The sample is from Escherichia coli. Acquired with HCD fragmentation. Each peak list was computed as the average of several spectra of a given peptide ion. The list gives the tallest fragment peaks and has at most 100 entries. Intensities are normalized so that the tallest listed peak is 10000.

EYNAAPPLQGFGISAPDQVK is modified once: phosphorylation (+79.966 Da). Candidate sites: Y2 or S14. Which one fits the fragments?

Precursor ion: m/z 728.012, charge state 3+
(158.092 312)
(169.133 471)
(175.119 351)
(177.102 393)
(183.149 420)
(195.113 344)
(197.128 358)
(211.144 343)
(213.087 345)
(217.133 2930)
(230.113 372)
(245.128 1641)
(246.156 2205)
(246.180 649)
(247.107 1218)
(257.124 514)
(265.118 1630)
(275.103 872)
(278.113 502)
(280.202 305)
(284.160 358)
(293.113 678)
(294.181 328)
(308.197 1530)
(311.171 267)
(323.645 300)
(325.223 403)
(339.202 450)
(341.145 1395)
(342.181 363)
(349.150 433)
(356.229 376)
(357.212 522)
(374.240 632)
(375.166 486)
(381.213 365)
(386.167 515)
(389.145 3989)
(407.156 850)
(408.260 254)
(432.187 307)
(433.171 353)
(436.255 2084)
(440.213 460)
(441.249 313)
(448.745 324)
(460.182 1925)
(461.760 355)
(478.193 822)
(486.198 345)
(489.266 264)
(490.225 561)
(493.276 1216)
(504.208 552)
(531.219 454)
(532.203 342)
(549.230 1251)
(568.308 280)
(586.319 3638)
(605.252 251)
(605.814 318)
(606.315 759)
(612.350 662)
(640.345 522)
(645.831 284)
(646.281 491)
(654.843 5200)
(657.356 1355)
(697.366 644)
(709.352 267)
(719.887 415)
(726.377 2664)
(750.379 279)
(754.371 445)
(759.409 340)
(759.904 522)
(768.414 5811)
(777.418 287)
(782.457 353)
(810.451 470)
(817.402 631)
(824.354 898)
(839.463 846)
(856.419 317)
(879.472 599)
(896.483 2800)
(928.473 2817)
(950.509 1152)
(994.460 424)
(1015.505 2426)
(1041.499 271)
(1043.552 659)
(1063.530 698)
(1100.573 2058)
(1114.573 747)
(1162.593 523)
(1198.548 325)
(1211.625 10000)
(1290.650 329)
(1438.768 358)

The location is S14: EYNAAPPLQGFGIS[Phospho]APDQVK. The assignment to S14 agrees with b3 at 407.156, b5 at 549.230 and y7 at 824.354, while the assignment to Y2 does not.

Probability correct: 99%
Peak labels: int. PL-CO 183.149; int. PP 195.113; int. PL 211.144; int. PD 213.087; y2 246.180; int. NAA 257.124; a2 265.118; b2-H2O 275.103; int. YN 278.113; b2 293.113; int. PPL 308.197; int. PLQ 339.202; int. PDQ 341.145; int. YNA 349.150; y3-H2O 356.229; y3-NH3 357.212; y3 374.240; b3-H2O 389.145; b3 407.156; int. PPLQ 436.255; int. PDQV 440.213; y9-H3PO4²⁺ 448.745; b4-H2O 460.182; b4 478.193; y4 489.266; int. PPLQG 493.276; b5-H2O 531.219; b5-NH3 532.203; b5 549.230; y5-H2O 568.308; y5 586.319; int. PPLQGF 640.345; b6 646.281; y6 657.356; y14-H3PO4²⁺ 719.887; y7-H3PO4 726.377; y15-H3PO4²⁺ 768.414; y15²⁺ 817.402; y7 824.354; y8-H3PO4 839.463; b8 856.419; y9-H3PO4 896.483; y9 994.460; b10 1041.499; y10-H3PO4 1043.552; y11-H3PO4 1100.573; y11 1198.548; y14-H3PO4 1438.768